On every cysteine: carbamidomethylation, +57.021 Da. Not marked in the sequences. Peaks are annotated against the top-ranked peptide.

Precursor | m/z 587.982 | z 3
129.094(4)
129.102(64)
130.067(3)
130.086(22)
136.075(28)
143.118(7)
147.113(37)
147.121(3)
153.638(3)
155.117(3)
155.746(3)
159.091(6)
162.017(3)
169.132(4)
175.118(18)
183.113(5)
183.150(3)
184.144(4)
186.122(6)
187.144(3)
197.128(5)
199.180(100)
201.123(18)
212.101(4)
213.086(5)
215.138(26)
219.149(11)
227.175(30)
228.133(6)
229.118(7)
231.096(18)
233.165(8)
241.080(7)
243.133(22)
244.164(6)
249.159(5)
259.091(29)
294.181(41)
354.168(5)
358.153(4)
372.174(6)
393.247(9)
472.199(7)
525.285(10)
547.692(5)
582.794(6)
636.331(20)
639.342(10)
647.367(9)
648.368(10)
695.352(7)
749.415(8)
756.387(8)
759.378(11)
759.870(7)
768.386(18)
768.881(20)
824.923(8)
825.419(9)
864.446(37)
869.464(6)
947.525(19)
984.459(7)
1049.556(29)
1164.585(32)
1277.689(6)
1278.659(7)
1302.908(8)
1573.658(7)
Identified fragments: 147.113 is y1 | 294.181 is y2 | 393.247 is y3 | 197.128 is y3++ | 636.331 is y5 | 749.415 is y6 | 864.446 is y7 | 1049.556 is y9 | 525.285 is y9++ | 1164.585 is y10 | 582.794 is y10++ | 1277.689 is y11 | 639.342 is y11++ | 768.386 is y13++ | 824.923 is y14++ | 227.175 is b2 | 129.102 is y1-H2O | 130.086 is y1-NH3 | 759.378 is y13-H2O++ | 759.870 is y13-NH3++ | 695.352 is b6-H2O | 199.180 is a2 | 186.122 is internal-GK | 201.123 is internal-LD-CO | 215.138 is internal-LE-CO | 228.133 is internal-LN | 229.118 is internal-LD | 231.096 is internal-EE-CO | 241.080 is internal-EE-H2O | 243.133 is internal-LE | 259.091 is internal-EE | 372.174 is internal-LEE | 472.199 is internal-DLNE | 768.881 is y13++ isotope | 825.419 is y14++ isotope
Call: LLEELDGKDLNEVFK
Confidence: almost certain
Lower-ranked matches: none
Mods: none
Chemical formula: C79H128N18O27
Matched intensity: 75%
Bond coverage: 11 of 14
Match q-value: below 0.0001
Observed mass: 1760.924 Da

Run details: Sample species: Mytilus edulis. Sample details: material: digestive gland mitochondria; extract: phosphoprotein enrichment; treatment: normoxic control. For digestion, trypsin was used. For these measurements the instrument was Q Exactive.